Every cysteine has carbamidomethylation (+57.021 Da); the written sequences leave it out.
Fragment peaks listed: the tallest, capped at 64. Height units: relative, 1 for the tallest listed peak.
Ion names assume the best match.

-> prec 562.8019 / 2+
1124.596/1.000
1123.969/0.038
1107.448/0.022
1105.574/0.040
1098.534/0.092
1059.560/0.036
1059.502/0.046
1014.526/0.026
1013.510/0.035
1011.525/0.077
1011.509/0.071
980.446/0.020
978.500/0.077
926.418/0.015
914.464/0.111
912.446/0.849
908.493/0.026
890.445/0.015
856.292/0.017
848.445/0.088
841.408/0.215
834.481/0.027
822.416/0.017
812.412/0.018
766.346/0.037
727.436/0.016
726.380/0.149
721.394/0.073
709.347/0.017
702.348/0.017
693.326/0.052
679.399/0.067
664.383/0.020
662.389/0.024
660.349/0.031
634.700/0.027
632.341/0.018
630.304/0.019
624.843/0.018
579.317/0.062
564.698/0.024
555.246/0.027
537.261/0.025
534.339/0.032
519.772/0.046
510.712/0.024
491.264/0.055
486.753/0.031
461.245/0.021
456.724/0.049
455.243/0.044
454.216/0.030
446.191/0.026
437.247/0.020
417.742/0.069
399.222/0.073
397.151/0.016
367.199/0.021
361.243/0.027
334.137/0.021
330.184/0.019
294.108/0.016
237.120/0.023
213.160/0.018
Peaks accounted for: y2 +K[+86.0368]K (361.243); y4 +M[+15.9949]A (579.317); y5 +F (726.380); y6 +D (841.408); y7 +A (912.446); y7++ (456.724); y8 +V (1011.525); b2 +LV (213.160); b4 +AD (399.222); b6 +FM[+15.9949] (693.326); b8 +AK[+86.0368] (978.500); y5-CH4SO (662.389); y5-NH3 (709.347); y7-CH4SO (848.445); p (1124.596); internal ADF (334.137)
Rank 1: LVADFM[+15.9949]AK[+86.0368]K
How sure: moderate
Close rivals: LVADFM[+15.9949]AKK[+86.0368], very weak
Same sequence; the site is what is uncertain.
Source protein: Alcohol dehydrogenase 1 (Adh1, P00329); Location: 332-340; Taxon: Mus musculus; Neutral mass: 1123.589 Da

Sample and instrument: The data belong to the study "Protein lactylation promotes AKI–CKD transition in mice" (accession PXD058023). Derived from Mus musculus. Sample details: material: kidney. Digestion: trypsin. The spectra were recorded on timsTOF Pro. Fragments with a clear isotope pattern were recalculated as singly charged ions.